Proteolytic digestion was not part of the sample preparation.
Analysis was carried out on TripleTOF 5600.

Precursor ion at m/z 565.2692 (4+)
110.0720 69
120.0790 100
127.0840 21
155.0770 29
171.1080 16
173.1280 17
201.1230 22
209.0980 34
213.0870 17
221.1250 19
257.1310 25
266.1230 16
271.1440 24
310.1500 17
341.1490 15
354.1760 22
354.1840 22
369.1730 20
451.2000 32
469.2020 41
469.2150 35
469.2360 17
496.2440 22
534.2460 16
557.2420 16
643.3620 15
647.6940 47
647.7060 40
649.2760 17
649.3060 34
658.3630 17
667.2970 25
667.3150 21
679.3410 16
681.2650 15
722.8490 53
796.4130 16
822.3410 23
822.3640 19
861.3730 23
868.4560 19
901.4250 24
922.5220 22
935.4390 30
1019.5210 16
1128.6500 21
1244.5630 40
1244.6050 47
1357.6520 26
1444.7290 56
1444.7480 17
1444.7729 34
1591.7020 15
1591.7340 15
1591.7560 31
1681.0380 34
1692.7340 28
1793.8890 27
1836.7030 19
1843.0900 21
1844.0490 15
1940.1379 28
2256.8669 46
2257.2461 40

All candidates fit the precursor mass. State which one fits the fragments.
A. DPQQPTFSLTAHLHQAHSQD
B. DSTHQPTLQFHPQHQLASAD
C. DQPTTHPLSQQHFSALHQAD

Option A. Number of matched b and y ions: 15 for A, 0 for B and 1 for C.

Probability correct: 99%
Assigned peaks: 557.2420 is y5 | 822.3410 is y7 | 935.4390 is y8 | 1244.5630 is y11 | 1357.6520 is y12 | 679.3410 is y12++ | 1444.7290 is y13 | 722.8490 is y13++ | 1591.7560 is y14 | 796.4130 is y14++ | 213.0870 is b2 | 341.1490 is b3 | 469.2020 is b4 | 667.2970 is b6 | 901.4250 is b8 | 451.2000 is b4-H2O | 649.3060 is b6-H2O | 310.1500 is internal-TAH | 354.1760 is internal-PQQ | 110.0720 is H immonium | 120.0790 is F immonium